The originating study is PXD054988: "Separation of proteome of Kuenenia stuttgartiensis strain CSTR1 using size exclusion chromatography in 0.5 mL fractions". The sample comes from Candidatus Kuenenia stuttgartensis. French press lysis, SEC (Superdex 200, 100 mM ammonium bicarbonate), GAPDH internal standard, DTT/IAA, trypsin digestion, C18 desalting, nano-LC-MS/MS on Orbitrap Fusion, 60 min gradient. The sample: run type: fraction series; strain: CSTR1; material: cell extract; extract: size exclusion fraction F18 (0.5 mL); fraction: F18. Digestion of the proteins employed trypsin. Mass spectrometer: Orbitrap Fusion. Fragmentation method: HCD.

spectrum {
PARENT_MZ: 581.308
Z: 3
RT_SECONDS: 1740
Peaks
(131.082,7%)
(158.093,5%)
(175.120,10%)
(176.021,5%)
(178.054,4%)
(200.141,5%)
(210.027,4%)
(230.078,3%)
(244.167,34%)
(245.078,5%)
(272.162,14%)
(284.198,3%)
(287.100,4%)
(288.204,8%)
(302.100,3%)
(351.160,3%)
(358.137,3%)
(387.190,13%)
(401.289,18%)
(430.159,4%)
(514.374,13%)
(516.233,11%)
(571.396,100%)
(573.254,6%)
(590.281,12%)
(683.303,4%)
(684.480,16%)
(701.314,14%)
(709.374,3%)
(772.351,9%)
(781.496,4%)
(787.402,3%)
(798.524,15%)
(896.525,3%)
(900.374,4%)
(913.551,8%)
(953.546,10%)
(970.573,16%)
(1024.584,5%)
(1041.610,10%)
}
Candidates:
- (+57.02)-TLDEGQAGDNLGLLLR [0.65]
Assigned peaks: a1 at 131.082; y1-17 at 158.093; y1 at 175.120; int. DN at 230.078; a2 at 244.167; int. DE at 245.078; b2 at 272.162; int. LGL at 284.198; int. GDN at 287.100; y2 at 288.204; int. DEG at 302.100; int. AGDN at 358.137; b3 at 387.190; y3 at 401.289; int. DEGQ at 430.159; y4 at 514.374; b4 at 516.233; y5 at 571.396; b5 at 573.254; b6-18 at 683.303; y6 at 684.480; b6 at 701.314; b7 at 772.351; y7-17 at 781.496; y7 at 798.524; y8-17 at 896.525; y8 at 913.551; y9-17 at 953.546; y9 at 970.573; y10-17 at 1024.584; y10 at 1041.610